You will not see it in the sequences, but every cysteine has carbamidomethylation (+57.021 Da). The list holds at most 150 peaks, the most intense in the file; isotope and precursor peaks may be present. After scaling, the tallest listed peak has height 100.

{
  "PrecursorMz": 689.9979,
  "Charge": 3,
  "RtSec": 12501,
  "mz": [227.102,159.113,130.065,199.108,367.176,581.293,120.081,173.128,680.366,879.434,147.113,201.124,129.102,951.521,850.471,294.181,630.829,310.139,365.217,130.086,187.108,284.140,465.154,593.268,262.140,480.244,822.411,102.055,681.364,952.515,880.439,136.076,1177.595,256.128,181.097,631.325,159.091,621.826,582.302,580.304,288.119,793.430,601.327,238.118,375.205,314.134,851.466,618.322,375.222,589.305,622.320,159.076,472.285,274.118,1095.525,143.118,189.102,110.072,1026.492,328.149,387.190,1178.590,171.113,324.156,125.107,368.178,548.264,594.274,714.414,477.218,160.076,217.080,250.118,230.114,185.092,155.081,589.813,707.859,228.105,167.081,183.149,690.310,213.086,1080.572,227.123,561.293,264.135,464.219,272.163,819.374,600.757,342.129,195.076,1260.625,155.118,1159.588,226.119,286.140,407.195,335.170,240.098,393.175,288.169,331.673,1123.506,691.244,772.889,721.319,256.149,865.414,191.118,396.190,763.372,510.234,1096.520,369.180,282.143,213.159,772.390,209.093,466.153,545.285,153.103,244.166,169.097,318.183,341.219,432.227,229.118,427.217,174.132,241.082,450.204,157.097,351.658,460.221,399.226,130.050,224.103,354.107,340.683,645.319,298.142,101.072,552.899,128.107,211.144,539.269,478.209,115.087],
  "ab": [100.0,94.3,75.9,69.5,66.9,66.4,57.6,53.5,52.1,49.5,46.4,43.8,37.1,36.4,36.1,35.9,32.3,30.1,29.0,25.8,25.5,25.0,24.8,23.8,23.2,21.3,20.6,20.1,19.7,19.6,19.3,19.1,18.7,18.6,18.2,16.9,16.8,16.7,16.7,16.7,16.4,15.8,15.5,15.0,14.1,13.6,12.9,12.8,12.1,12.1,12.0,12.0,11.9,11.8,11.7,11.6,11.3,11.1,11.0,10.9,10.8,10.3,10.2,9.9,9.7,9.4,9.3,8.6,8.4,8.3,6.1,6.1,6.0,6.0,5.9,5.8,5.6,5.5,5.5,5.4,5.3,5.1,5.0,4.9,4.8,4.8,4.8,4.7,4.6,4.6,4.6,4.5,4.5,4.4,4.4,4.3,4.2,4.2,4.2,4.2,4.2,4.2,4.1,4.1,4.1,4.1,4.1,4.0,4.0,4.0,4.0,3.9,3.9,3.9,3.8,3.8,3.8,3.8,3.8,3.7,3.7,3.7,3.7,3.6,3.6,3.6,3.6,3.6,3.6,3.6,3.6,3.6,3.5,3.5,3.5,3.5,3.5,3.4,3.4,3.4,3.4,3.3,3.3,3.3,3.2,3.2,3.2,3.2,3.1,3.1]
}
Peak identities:
- 147.113: y1 +K
- 294.181: y2 +F
- 365.217: y3 +A
- 480.244: y4 +D
- 581.293: y5 +T
- 680.366: y6 +V
- 340.683: y6²⁺
- 793.430: y7 +L
- 850.471: y8 +G
- 951.521: y9 +T
- 1080.572: y10 +E
- 1177.595: y11 +P
- 589.305: y11²⁺
- 201.124: b2 +LS
- 427.217: b4 +PE
- 129.102: y1-H2O
- 130.086: y1-NH3
- 282.143: y5-H2O²⁺
- 331.673: y6-H2O²⁺
- 1159.588: y11-H2O
- 580.304: y11-H2O²⁺
- 1260.625: y12-H3PO4
- 630.829: y12-H3PO4²⁺
- 772.390: y14-H3PO4²⁺
- 173.128: a2
- 399.226: a4
- 272.163: TGL internal
- 288.119: ETG internal
- 310.139: PET-H2O internal
- 314.134: SPE internal
- 324.156: PEP internal
- 328.149: PET internal
- 387.190: VTDA internal
- 465.154: PWT[+79.9663] internal
- 510.234: PEPW internal
- 691.244: PEPWT[+79.9663] internal
- 102.055: imm(E)
- 120.081: imm(F)
- 159.091: imm(W)
- 174.132: a2 M+1
- 466.153: PWT[+79.9663] internal M+1
- 582.302: y5 M+1
- 631.325: y12-H3PO4²⁺ M+1
- 681.364: y6 M+1
- 772.889: y14-H3PO4²⁺ M+1
- 851.466: y8 M+1
- 1178.590: y11 M+1
Possible peptides:
1. LSPEPWT[+79.9663]PETGLVTDAFK | 98%
Formula: C92H139N20O32P | Calculated monoisotopic mass: 2066.9602 Da | Matched intensity: 44% | Backbone bonds with an ion: 13 of 17 | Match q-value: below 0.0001 | Precursor neutral mass: 2066.972 Da

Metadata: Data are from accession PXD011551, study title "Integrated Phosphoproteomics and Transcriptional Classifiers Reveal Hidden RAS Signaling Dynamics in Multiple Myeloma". The material is from Homo sapiens. The sample: health: multiple myeloma; strain: AMO-1; extract: phosphopeptide enrichment (Fe3+-IMAC). Digest: trypsin. The peptide ions were fragmented by HCD; the mass spectrometer was Q Exactive Plus.